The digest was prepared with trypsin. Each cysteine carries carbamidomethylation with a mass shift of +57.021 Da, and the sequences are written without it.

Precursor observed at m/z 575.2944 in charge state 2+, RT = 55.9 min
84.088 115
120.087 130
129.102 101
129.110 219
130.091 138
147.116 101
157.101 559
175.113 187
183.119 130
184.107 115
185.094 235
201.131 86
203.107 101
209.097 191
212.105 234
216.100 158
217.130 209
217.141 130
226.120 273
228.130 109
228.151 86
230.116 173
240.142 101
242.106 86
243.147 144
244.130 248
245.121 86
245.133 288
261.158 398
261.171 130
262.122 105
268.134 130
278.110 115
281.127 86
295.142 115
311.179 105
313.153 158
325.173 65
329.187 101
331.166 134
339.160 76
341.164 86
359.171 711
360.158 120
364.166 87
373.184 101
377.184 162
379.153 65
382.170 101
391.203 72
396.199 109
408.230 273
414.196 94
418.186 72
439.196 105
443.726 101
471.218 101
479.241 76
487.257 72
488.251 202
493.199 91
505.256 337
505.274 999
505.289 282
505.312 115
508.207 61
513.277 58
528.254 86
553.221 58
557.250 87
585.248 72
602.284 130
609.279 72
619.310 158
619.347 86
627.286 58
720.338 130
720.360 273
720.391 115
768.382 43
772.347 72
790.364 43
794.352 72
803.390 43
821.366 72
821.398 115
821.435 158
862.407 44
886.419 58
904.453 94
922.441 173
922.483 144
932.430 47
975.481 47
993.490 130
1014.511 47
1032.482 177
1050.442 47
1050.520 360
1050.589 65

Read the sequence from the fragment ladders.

The precursor m/z of 575.2944 at charge 2+ translates to a neutral mass of 1148.574 Da.

Start at 19.018 (water plus a proton) and follow the y series from the C-terminus:
y2 261.158: +242.140 = a gap (could be E + L/I, or K + N, in either order)
y3 408.230: +147.072 = F
y4 505.274: +97.044 = P
y5 619.310: +114.036 = N
y6 720.360: +101.050 = T
y7 821.398: +101.038 = T
y8 922.441: +101.043 = T
y9 993.490: +71.049 = A
y10 1050.520: +57.030 = G
The whole peptide (MH+) lies 99.06 above the last y ion, matching V

b series from the N-terminal end, starting value H+ (1.007):
b? 228.130: +227.123 = a gap (could be A + R, or L/I + N, or Q + V, in either order)
b? 329.187: +101.057 = T

These singly charged ions give only part of the sequence: VGATTTNPF[242.140 Da].

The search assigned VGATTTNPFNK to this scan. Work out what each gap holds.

242.140 Da is NK, whose residues add up to 242.138.
The peptide's calculated mass is 1148.583 Da.

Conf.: 99%
Labelled peaks: y4 = 505.274; internal-NPF = 359.171; y2 = 261.158; y10 = 1050.520; y3 = 408.230; y6 = 720.360; y2-NH3 = 244.130; y4-NH3 = 488.251; y8 = 922.441; y5 = 619.310; y5-NH3 = 602.284; y9 = 993.490; y7 = 821.398; b3 = 228.130; a2 = 129.102; b4 = 329.187; internal-TTNP = 414.196; y8-H2O = 904.453; y3-NH3 = 391.203; b6-H2O = 513.277; y9-H2O = 975.481; y7-H2O = 803.390